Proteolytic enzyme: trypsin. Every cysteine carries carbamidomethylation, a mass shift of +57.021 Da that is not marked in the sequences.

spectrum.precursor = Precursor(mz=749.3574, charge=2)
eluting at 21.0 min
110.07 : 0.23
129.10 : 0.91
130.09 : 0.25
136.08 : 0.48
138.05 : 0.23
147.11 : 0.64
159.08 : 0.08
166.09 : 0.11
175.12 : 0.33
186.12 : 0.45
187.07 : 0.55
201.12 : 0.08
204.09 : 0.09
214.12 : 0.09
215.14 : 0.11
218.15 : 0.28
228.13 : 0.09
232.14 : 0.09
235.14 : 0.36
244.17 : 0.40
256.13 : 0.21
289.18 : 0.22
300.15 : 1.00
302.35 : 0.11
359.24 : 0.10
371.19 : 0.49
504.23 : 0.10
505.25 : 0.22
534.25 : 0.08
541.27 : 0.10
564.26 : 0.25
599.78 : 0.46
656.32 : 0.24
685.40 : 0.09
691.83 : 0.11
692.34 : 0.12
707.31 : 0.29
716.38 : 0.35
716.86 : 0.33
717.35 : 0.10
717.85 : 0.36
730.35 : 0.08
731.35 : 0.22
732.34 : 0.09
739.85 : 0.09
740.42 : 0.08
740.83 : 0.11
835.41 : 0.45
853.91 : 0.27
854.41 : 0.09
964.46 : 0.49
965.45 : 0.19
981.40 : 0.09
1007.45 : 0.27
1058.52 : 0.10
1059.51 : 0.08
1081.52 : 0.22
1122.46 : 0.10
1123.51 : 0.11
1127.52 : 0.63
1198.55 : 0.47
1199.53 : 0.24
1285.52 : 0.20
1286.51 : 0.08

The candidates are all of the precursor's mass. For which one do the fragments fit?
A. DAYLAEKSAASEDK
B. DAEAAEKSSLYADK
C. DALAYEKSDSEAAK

DALAYEKSDSEAAK, option C.

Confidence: very high
Fragment matches:
mz,ion
147.11,y1
218.15,y2
289.18,y3
505.25,y5
707.31,y7
835.41,y8
964.46,y9
1127.52,y10
564.26,y10²⁺
1198.55,y11
599.78,y11²⁺
656.32,y12²⁺
691.83,y13²⁺
187.07,b2
300.15,b3
371.19,b4
534.25,b5
129.10,y1-H2O
130.09,y1-NH3
201.12,y2-NH3
159.08,a2
740.83,prec-NH3²⁺
136.08,immonium Y
692.34,y13²⁺ 13C